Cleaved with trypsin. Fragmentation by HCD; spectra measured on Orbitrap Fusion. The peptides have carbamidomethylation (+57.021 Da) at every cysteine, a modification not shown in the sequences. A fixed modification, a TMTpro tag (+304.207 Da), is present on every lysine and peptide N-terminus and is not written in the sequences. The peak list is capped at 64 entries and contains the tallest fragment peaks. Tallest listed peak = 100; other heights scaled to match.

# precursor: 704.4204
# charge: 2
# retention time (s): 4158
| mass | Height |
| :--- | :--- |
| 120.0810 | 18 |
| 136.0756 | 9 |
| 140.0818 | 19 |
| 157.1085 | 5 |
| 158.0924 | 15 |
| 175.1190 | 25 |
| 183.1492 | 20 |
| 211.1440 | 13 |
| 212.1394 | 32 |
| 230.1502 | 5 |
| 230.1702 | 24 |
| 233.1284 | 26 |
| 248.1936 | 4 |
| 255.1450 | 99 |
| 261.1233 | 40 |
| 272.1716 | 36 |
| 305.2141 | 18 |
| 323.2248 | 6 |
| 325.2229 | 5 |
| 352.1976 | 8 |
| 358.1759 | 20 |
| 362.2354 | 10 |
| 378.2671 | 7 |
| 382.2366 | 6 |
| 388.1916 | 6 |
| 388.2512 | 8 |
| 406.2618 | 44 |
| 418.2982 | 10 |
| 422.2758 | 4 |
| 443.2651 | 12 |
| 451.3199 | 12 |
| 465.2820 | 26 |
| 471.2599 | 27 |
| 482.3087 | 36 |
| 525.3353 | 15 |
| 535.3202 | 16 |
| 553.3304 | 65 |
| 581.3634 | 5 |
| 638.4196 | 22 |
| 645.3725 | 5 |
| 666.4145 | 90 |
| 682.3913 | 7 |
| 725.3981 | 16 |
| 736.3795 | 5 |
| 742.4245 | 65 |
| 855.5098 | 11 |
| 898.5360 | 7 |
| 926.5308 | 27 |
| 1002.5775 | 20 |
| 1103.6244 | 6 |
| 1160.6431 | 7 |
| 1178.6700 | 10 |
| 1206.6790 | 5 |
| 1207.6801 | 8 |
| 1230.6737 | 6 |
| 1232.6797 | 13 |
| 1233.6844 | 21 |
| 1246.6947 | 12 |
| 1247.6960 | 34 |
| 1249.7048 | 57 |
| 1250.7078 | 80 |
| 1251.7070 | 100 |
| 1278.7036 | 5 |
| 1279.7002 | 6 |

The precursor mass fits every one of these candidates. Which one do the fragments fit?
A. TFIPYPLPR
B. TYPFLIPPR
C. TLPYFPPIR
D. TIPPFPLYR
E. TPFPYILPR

A, TFIPYPLPR.

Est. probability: 99%
Peak labels:
175.1190,y1
272.1716,y2
482.3087,y4
645.3725,y5
742.4245,y6
855.5098,y7
1002.5775,y8
406.2618,b1
553.3304,b2
666.4145,b3
926.5308,b5
157.1085,y1-H2O
158.0924,y1-NH3
255.1450,y2-NH3
465.2820,y4-NH3
725.3981,y6-NH3
535.3202,b2-H2O
378.2671,a1
525.3353,a2
638.4196,a3
898.5360,a5
183.1492,int. IP-CO
211.1440,int. IP
233.1284,int. PY-CO
261.1233,int. PY
358.1759,int. PYP
471.2599,int. IPYP
120.0810,Imm-F
136.0756,Imm-Y
305.2141,tag ion